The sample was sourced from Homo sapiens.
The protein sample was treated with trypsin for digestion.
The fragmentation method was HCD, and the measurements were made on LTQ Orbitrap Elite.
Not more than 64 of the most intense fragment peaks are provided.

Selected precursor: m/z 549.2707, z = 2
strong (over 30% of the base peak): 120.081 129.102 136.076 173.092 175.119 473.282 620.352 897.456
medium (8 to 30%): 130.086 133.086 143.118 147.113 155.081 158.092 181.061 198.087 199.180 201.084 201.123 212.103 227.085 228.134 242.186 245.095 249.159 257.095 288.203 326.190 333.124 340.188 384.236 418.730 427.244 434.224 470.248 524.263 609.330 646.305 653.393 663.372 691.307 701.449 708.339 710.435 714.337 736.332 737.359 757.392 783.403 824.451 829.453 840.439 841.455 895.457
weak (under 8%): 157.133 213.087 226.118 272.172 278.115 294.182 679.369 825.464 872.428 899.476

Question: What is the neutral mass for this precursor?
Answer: M = (m/z − 1.00728) × 2 = 1096.527 Da.

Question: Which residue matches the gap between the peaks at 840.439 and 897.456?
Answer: It works out to 57.017, which fits glycine (G) (residue mass 57.021).

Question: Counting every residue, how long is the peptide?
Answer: Residues: 10.

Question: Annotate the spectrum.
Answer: 175.119 y1+ +R | 288.203 y2+ +I | 473.282 y4+ +GQ | 620.352 y5+ +F | 840.439 y7+ +GY | 897.456 y8+ +G | 201.084 b2+ +AE | 158.092 y1-NH3+ | 173.092 a2+ | 278.115 internal-GGY | 120.081 Imm-F | 136.076 Imm-Y

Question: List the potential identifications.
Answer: AEGGYFGQIR (confident)

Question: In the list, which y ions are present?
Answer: y1, y2, y4, y5, y7 and y8.

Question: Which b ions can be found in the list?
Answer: b2.

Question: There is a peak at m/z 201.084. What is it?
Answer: m/z 201.084 is b2+: the first 2 residues (AE), charge 1+.

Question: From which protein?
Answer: THO complex subunit 2 (THOC2, Q8NI27), residues 711 to 720.